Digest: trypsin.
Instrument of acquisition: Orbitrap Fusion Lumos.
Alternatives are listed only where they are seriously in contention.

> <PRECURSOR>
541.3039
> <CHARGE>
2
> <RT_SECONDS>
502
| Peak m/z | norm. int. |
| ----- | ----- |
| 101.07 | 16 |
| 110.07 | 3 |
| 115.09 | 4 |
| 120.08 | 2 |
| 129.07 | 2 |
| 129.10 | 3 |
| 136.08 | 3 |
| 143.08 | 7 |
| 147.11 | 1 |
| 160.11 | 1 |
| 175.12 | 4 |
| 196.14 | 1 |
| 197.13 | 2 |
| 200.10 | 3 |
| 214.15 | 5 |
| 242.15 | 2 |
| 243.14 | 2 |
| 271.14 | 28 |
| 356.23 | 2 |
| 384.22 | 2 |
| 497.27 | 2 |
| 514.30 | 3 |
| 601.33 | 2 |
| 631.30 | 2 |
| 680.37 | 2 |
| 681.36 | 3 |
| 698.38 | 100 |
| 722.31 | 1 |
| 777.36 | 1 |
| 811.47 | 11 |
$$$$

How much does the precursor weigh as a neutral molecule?
(m/z − 1.00728) × 2 = 1080.593 Da.

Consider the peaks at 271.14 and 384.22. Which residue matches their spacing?
The gap amounts to 113.08; the matching residue is leucine or isoleucine (L/I) at residue mass 113.08.

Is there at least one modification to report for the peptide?
None to report.

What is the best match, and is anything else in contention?
AAQIPSPLER
Confidence: 99%
Other contenders: n/a

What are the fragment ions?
{"y6": 698.38, "b3": 271.14, "immonium Q": 101.07, "y7": 811.47, "b2": 143.08, "internal QI-CO": 214.15, "y1": 175.12, "a2": 115.09, "y4": 514.30, "internal AQ": 200.10, "y6-NH3": 681.36, "y5": 601.33, "b4": 384.22, "y6-H2O": 680.37, "internal QI": 242.15, "a4": 356.23, "a3": 243.14}

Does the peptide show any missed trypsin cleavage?
No missed cleavages.